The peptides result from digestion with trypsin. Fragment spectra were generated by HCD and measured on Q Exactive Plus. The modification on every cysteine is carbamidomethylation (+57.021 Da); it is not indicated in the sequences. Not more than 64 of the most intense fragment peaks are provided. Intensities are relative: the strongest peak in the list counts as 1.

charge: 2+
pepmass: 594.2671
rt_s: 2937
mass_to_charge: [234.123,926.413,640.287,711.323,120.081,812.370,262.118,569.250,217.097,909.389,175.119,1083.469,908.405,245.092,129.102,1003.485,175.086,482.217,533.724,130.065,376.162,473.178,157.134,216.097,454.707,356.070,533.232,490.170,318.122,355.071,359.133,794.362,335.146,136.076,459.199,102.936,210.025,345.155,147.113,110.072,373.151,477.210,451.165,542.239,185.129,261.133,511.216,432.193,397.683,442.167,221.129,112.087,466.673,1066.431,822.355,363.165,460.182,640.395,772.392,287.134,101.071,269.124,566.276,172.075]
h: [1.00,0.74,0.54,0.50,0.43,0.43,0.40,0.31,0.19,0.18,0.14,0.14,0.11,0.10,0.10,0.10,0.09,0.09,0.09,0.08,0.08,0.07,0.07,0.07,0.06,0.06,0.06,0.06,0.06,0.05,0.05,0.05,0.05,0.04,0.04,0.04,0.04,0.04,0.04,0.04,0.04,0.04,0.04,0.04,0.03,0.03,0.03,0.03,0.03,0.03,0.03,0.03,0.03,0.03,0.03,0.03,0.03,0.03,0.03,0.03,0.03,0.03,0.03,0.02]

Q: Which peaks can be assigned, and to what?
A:
112.087: imm R-NH3
120.081: imm F
175.119: y1
216.097: int. NT
234.123: a2
245.092: b2-NH3
262.118: b2
269.124: int. NTA-H2O
287.134: int. NTA
318.122: y2-NH3
335.146: y2
345.155: int. FNT-H2O
359.133: b3-NH3
363.165: int. FNT
376.162: b3
397.683: y7-H2O++
454.707: y8-H2O++
459.199: b4-H2O
460.182: b4-NH3
477.210: b4
482.217: y3
569.250: y4
640.287: y5
711.323: y6
794.362: y7-H2O
812.370: y7
908.405: y8-H2O
909.389: y8-NH3
926.413: y8

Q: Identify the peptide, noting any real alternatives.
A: NFNTAASFCR
Match probability: 99%

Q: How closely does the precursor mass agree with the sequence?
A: Using the theoretical m/z of 594.2667, one obtains an error of +0.6 ppm.

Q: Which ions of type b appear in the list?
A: b2, b3 and b4.

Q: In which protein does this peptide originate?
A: Coatomer subunit alpha (AXG93_3671s1210, A0A176WJ72), residues 1110 to 1119; the same sequence is also encoded elsewhere (other genes: 1).

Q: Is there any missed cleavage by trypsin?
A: No.